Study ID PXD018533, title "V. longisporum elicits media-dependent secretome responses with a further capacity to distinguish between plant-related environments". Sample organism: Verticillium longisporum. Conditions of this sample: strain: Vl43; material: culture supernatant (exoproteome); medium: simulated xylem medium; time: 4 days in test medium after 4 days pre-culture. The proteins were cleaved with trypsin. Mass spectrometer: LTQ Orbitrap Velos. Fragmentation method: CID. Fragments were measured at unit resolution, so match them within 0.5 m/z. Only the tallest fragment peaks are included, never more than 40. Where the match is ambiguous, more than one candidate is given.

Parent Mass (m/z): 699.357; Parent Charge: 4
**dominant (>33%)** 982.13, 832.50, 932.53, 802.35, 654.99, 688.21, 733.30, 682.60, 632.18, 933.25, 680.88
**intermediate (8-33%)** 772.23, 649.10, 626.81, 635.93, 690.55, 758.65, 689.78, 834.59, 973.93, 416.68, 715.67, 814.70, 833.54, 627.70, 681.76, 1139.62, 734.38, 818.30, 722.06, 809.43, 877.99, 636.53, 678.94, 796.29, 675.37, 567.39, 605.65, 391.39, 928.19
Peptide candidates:
#1 C[Pyro-carbamidomethyl]DVVRPVSENLGKPANSGVVTQLDEK [0.35]
Precursor neutral mass: 2793.399 Da
Matched peaks: 632.18 y5; 733.30 y6; 832.50 y7; 416.68 y7^2; 772.23 y15^2; 809.43 b7; 1139.62 b10; 626.81 b11^2; 932.53 b18^2; 982.13 b19^2; 688.21 b20^3; 802.35 b23^3; 654.99 b19^3 or b12^2; 734.38 y6+i; 833.54 y7+i